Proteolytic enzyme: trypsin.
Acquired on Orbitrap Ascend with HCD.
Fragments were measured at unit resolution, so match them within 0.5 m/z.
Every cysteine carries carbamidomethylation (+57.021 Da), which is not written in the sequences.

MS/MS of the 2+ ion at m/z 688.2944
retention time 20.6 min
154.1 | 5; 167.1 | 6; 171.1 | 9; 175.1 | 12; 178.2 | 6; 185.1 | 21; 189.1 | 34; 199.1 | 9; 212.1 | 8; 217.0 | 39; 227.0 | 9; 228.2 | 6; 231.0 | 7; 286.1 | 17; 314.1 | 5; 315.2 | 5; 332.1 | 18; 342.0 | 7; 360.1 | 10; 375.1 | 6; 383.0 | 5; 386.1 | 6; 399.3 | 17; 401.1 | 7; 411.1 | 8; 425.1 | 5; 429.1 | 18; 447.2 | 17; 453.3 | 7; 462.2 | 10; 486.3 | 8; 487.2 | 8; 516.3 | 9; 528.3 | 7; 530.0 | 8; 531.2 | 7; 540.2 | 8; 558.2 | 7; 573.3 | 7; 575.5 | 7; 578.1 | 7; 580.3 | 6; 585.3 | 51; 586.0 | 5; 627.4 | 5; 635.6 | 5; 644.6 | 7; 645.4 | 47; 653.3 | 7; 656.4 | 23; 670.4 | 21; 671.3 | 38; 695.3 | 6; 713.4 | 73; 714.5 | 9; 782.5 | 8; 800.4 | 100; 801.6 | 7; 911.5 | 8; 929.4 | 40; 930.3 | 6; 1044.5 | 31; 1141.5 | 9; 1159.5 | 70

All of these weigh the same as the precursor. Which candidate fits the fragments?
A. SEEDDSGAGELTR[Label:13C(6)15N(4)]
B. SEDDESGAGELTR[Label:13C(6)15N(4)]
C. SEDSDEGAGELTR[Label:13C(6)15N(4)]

B. Matched b and y ions by option: 13 for A, 17 for B and 13 for C.

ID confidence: 0.99
Peak annotations: 167.1 = y1-H2O+, 185.1 = y1+, 189.1 = a2+, 199.1 = b2-H2O+, 217.0 = b2+, 286.1 = y2+, 314.1 = b3-H2O+, 332.1 = b3+, 399.3 = y3+, 429.1 = b4-H2O+, 447.2 = b4+, 528.3 = y4+, 558.2 = b5-H2O+, 580.3 = y11++, 585.3 = y5+, 656.4 = y6+, 695.3 = y7-H2O+, 713.4 = y7+, 714.5 = y7+ isotope, 782.5 = y8-H2O+, 800.4 = y8+, 801.6 = y8+ isotope, 911.5 = y9-H2O+, 929.4 = y9+, 930.3 = y9+ isotope, 1044.5 = y10+, 1141.5 = y11-H2O+, 1159.5 = y11+